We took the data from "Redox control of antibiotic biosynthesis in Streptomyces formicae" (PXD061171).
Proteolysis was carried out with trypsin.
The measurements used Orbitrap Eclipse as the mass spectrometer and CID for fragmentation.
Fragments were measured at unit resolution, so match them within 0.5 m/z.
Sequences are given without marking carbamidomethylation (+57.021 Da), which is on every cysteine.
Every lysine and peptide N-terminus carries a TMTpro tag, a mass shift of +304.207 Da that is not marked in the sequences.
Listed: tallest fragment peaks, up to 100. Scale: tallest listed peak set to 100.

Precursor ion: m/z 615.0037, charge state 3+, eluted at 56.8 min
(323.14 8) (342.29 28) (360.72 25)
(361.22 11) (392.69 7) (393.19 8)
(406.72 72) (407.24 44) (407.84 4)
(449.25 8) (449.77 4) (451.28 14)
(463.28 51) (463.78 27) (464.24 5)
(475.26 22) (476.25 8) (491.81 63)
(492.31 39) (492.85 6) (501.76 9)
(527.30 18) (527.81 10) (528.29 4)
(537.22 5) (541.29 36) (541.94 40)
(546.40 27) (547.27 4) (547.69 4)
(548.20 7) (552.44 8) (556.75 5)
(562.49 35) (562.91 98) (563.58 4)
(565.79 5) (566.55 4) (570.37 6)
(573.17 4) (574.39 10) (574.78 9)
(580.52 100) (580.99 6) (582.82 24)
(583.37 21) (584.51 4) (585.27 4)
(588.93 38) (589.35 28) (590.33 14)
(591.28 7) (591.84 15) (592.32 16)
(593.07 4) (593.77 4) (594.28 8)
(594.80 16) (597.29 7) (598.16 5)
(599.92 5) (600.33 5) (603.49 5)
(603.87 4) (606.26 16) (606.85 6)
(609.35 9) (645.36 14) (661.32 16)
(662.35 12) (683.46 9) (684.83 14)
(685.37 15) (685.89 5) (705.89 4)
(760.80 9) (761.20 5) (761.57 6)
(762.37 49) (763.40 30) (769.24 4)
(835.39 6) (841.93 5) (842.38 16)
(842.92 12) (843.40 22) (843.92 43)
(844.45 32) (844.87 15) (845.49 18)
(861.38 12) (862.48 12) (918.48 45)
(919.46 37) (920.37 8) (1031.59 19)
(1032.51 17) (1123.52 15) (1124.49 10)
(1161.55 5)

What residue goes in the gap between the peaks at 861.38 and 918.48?
Observed 57.10, residue mass 57.02, matched to glycine (G).

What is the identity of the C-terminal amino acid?
Arginine, i.e. R.

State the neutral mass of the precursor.
1841.989 Da. Working: subtract the proton mass 1.00728 from the m/z, then multiply by 3.

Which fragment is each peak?
y11++ at 580.52, b5++ at 406.72, b7++ at 491.81, b6++ at 463.28, y7+ at 762.37, y9+ at 918.48, b8++ at 541.29, y7+ iso1 at 763.40, b4++ at 342.29, b3+ at 546.40, b9-H2O++ at 582.82, y8-H2O+ at 843.40, y4+ at 475.26, y10+ at 1031.59, y6+ at 661.32, b9++ at 592.32, y13++ or b11++ at 684.83, y5+ at 590.33, y8+ at 861.38, b4+ at 683.46, y4+ iso1 at 476.25, y5+ iso1 at 591.28, b3+ iso1 at 547.27

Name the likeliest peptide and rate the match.
- AVAHELGVTADSVNR	0.99